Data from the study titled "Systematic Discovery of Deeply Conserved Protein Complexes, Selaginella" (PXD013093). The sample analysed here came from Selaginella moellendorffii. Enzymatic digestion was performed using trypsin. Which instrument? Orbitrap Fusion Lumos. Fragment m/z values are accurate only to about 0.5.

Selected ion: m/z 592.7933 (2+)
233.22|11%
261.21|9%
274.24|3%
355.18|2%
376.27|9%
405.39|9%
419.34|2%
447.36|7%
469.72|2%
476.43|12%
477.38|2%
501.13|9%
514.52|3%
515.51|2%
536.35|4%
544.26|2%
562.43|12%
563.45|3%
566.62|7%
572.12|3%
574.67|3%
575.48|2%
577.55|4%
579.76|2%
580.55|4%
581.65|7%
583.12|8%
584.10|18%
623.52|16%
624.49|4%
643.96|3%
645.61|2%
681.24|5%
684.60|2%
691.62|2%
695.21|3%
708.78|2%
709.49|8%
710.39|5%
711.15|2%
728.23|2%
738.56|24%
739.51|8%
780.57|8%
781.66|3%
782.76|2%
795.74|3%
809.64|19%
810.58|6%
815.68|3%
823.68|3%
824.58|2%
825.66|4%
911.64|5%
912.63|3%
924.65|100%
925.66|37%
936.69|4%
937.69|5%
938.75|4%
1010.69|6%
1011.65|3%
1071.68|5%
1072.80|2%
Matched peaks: 405.39 [y3 +MVR], 476.43 [y4 +A], 623.52 [y5 +F], 738.56 [y6 +D], 809.64 [y7 +A], 924.65 [y8 +D], 1071.68 [y9 +F], 261.21 [b2 +LF], 376.27 [b3 +D], 447.36 [b4 +A], 562.43 [b5 +D], 709.49 [b6 +F], 780.57 [b7 +A], 911.64 [b8 +M], 1010.69 [b9 +V], 233.22 [a2], 419.34 [a4], 584.10 [precursor-H2O²⁺], 477.38 [y4 M+1], 563.45 [b5 M+1], 624.49 [y5 M+1], 710.39 [b6 M+1], 739.51 [y6 M+1], 781.66 [b7 M+1], 810.58 [y7 M+1], 912.63 [b8 M+1], 925.66 [y8 M+1], 1011.65 [b9 M+1], 1072.80 [y9 M+1]
Likeliest peptide: LFDADFAMVR
Match confidence: 99%
Modified residues: none
Chemical formula: C54H81N13O15S
Monoisotopic mass: 1183.5696 Da
Precursor error: +2.1 ppm
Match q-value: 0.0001
Measured neutral mass: 1183.572 Da